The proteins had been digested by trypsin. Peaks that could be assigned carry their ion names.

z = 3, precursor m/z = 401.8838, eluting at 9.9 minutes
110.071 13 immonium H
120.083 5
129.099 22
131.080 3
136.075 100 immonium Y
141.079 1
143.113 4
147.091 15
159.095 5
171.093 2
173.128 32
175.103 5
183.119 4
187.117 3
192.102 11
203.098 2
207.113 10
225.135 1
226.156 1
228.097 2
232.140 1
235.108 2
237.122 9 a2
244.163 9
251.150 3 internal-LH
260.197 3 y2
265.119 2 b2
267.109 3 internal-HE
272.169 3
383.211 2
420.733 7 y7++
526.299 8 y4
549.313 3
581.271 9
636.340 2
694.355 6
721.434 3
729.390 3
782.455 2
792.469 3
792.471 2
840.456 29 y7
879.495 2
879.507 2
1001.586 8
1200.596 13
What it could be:
* YTVSNLHELK (90%)
PTMs: none; Monoisotopic mass: 1202.6295 Da; Precursor error: +0.0 ppm; Matched intensity: 47%